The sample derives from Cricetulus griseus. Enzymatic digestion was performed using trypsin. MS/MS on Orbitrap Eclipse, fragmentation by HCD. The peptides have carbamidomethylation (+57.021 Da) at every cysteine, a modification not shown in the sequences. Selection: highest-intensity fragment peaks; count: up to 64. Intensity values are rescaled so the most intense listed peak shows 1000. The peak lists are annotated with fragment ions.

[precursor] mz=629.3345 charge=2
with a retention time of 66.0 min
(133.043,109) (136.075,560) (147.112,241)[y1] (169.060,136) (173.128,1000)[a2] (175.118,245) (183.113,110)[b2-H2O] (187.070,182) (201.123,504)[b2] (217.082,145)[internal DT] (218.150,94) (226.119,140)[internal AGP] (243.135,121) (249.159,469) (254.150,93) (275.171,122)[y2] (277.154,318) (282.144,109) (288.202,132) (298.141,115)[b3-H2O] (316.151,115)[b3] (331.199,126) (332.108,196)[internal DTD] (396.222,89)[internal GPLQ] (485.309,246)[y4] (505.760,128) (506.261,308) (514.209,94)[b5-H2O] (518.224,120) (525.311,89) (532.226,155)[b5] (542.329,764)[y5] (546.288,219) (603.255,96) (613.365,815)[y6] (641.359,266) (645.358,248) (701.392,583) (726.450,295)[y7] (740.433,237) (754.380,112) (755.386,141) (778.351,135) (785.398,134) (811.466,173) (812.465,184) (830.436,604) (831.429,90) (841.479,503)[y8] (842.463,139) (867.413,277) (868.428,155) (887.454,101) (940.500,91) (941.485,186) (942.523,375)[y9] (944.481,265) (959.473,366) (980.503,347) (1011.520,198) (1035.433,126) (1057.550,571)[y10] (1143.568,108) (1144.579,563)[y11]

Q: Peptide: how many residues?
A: 12 residues in total.

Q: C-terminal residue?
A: Lysine, i.e. K.

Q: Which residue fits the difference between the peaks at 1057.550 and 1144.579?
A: Observed 87.029, residue mass 87.032, matched to serine (S).

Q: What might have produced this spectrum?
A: LSDTDLAGPLQK
Certainty: almost certain
Likely co-fragmented peptide: LRELEVAEGGGQVELER (3+, m/z 628.66): y1 = 175.118 | y4 = 546.288 | b5 = 641.359 | y5 = 645.358 | b6 = 740.433 | b7 = 811.466 | y7 = 830.436 | y8 = 887.454 | y9 = 944.481